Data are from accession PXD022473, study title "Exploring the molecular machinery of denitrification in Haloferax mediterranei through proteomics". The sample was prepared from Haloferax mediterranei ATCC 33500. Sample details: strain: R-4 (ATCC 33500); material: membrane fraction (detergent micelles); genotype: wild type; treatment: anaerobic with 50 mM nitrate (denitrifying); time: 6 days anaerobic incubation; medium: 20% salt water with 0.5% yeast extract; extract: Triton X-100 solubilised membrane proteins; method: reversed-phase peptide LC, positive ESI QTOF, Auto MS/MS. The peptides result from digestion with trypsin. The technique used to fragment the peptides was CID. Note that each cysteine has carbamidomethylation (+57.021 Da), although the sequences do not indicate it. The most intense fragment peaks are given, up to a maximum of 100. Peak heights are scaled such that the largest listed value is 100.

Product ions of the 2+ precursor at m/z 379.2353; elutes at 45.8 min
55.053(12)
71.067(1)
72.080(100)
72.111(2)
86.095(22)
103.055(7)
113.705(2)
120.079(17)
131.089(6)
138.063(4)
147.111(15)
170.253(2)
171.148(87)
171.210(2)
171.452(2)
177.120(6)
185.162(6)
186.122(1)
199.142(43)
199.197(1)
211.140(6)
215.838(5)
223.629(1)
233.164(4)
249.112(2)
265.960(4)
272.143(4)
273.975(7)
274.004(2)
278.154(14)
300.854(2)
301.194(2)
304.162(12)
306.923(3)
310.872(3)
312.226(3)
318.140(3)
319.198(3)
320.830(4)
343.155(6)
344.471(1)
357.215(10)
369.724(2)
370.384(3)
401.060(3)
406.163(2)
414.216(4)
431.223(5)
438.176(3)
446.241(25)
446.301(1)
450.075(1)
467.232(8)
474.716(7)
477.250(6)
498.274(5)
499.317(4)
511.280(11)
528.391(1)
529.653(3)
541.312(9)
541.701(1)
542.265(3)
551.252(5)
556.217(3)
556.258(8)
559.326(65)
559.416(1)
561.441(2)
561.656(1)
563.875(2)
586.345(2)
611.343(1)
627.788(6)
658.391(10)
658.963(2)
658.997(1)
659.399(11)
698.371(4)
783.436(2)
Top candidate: VVLPAMK
Reliability: fairly high
Next best: n/a
Elemental formula: C35H64N8O8S | Calculated mass: 756.4568 Da | Explained intensity: 57% | Bonds covered: 5 of 6 | Protein: acetate--CoA ligase (ADP-forming) (HFX_0998, I3R3A6) | Location: 76-82 | Taxon: Haloferax mediterranei
Peaks accounted for:
y1 147.111
y2 278.154
y4 446.241
y4 2+ 223.629
y5 559.326
y6 658.391
b2 199.142
b3 312.226
b6 611.343
a2 171.148
imm V 72.080
imm L/I 86.095